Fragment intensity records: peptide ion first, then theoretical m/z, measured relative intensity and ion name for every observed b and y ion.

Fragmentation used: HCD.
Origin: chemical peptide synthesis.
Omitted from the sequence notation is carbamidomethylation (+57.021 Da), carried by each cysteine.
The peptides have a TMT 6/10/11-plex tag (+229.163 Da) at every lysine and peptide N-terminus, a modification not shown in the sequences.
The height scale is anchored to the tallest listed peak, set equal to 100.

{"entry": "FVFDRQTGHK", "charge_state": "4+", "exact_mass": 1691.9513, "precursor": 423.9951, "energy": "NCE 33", "mz": [257.171, 285.682, 319.193, 336.206, 376.276, 377.239, 406.558, 439.902, 447.755, 476.307, 478.285, 511.785, 513.335, 535.799, 562.309, 570.356, 590.819, 609.333, 623.375, 658.867, 671.404, 738.402], "intensity": [33, 3, 8, 3, 100, 18, 1, 6, 10, 22, 3, 6, 8, 8, 9, 4, 67, 12, 3, 10, 2, 9], "ion": ["y2^2", "y3^2", "y6^3", "y4^2", "y1", "b1", "y8^3", "b9^3", "b5^2", "b2", "y6^2", "b6^2", "y2", "y7^2", "b7^2", "y3", "b8^2", "y8^2", "b3", "y9^2", "y4", "b4"]}

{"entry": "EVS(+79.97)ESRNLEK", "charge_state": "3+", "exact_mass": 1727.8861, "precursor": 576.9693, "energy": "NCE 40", "mz": [359.213, 376.276, 444.777, 458.281, 488.293, 505.318, 552.814, 618.402, 732.445], "intensity": [30, 52, 6, 12, 100, 49, 8, 18, 21], "ion": ["b1", "y1", "y5^2", "b2", "y6^2", "y2", "y7^2", "y3", "y4"]}

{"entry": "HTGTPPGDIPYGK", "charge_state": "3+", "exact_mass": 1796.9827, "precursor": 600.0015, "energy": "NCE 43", "mz": [234.642, 263.153, 313.677, 347.210, 362.203, 367.229, 376.276, 433.297, 439.240, 468.277, 496.754, 525.298, 586.829, 596.361, 626.346, 693.413, 723.399, 806.497, 877.473, 921.524, 978.546, 992.500, 1075.599, 1105.584], "intensity": [2, 2, 4, 14, 3, 35, 18, 100, 2, 15, 3, 28, 1, 80, 70, 85, 1, 3, 2, 1, 1, 27, 2, 1], "ion": ["b2^2", "b3^2", "b4^2", "y4^2", "b5^2", "b1", "y1", "y2", "b7^2", "b2", "b8^2", "b3", "y9^2", "y3", "b4", "y4", "b5", "y5", "b7", "y6", "y7", "b8", "y8", "b9"]}

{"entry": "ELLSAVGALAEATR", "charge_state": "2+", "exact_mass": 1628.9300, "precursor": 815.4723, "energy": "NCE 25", "mz": [175.119, 347.204, 359.213, 472.297, 547.283, 585.381, 660.367, 672.413, 731.405, 743.450, 788.426, 842.518, 887.495, 899.540, 958.532, 970.577, 1045.564, 1158.648, 1271.732, 1283.741], "intensity": [31, 63, 85, 69, 14, 100, 18, 45, 14, 42, 58, 59, 28, 16, 34, 19, 69, 21, 27, 13], "ion": ["y1", "y3", "b1", "b2", "y5", "b3", "y6", "b4", "y7", "b5", "y8", "b6", "y9", "b7", "y10", "b8", "y11", "y12", "y13", "b11"]}

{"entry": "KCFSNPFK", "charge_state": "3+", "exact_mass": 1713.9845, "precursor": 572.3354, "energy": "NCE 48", "mz": [294.218, 310.702, 374.233, 376.276, 447.767, 491.283, 523.344, 548.305, 587.428, 596.831, 620.397, 734.440, 747.459, 821.472, 968.540, 981.559, 1095.602, 1128.571], "intensity": [21, 4, 37, 100, 22, 19, 45, 31, 17, 2, 54, 6, 6, 4, 2, 2, 7, 2], "ion": ["b1^2", "y3^2", "b2^2", "y1", "b3^2", "b4^2", "y2", "b5^2", "b1", "b6^2", "y3", "y4", "b2", "y5", "y6", "b4", "b5", "y7"]}